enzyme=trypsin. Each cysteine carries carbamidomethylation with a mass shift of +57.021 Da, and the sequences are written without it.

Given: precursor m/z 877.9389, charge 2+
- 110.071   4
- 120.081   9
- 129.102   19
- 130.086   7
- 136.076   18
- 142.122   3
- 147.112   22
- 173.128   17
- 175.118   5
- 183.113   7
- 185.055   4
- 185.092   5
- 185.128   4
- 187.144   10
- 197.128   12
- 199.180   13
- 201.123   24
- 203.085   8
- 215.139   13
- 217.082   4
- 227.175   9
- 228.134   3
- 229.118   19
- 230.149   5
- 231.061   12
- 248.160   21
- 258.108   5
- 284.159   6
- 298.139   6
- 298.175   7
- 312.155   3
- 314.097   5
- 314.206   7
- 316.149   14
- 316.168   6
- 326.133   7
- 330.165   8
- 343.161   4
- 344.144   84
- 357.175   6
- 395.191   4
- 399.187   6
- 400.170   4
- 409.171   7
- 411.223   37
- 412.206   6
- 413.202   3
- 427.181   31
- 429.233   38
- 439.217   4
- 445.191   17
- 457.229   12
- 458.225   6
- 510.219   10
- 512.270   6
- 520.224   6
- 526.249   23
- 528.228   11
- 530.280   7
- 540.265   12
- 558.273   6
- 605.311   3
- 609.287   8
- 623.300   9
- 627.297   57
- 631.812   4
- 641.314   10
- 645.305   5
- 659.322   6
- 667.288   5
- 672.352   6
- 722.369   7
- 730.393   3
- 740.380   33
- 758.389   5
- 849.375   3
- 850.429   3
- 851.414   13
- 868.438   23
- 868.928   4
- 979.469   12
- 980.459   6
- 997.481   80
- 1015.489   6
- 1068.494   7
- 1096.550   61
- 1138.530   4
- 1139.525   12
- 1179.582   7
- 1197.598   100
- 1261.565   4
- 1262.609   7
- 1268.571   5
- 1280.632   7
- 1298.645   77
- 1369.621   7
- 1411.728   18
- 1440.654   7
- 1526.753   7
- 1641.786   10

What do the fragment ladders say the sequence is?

Precursor: m/z 877.9389; charge: 2+; neutral mass: 1753.863 Da.

In the y series, reading runs from the C-terminus and begins at water plus a proton (19.018):
y1 147.112: +128.094 = K
y2 248.160: +101.048 = T
y3 411.223: +163.063 = Y
y4 526.249: +115.026 = D
y5 627.297: +101.048 = T
y6 740.380: +113.083 = L/I
y7 868.438: +128.058 = Q
y8 997.481: +129.043 = E
y9 1096.550: +99.069 = V
y10 1197.598: +101.048 = T
y11 1298.645: +101.047 = T
y12 1411.728: +113.083 = L/I
y13 1526.753: +115.025 = D
y14 1641.786: +115.033 = perhaps D
Delta (MH+ - last y): 113.08 = L/I

b series, reading in from the N-terminus, initial value a proton (1.007):
b2 229.118: +228.111 = a gap (could be D + L/I, or E + V, or M + P, in either order)
b3 344.144: +115.026 = D
b4 457.229: +113.085 = L/I
b5 558.273: +101.044 = T
b6 659.322: +101.049 = T
b7 758.389: +99.067 = V
b9 1015.489: +257.100 = a gap (could be A + W, or C(+57.02) + P, or E + Q, in either order)

Putting the steps together: L(115.033 Da)DLTTVEQLTDYTK. This is not a full sequence. L is written for L/I.

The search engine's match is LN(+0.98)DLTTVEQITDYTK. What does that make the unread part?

- N(+0.98): calculated 115.027, observed 115.033
Its calculated mass is 1753.862 Da, and the precursor gives 1753.863.

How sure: almost certain
Marked peaks: y1-H2O 129.10, y1-NH3 130.09, imm(Y) 136.08, y1 147.11, internal LT-CO 187.14, internal LT-H2O 197.13, a2 201.12, internal LT 215.14, internal TD 217.08, b2 229.12, y2-H2O 230.15, internal N(+0.98)D 231.06, y2 248.16, internal EQ 258.11, internal DLT-H2O 312.16, a3 316.15, b3-H2O 326.13, internal DLT 330.17, b3 344.14, internal VEQ 357.18, y3 411.22, a4 429.23, b4-H2O 439.22, internal N(+0.98)DLT 445.19, b4 457.23, internal TVEQ 458.23, y4 526.25, a5 530.28, b5-H2O 540.27, b5 558.27, y5-H2O 609.29, y5 627.30, b6-H2O 641.31, b6 659.32, y6-H2O 722.37, a7 730.39, y6 740.38, b7 758.39, y7-H2O 850.43, y7-NH3 851.41, y7 868.44, prec-H2O^2 868.93, y8-H2O 979.47, y8-NH3 980.46, y8 997.48, b9 1015.49, y9 1096.55, y10-H2O 1179.58, y10 1197.60, y11-H2O 1280.63, y11 1298.65, y12 1411.73, y13 1526.75, y14 1641.79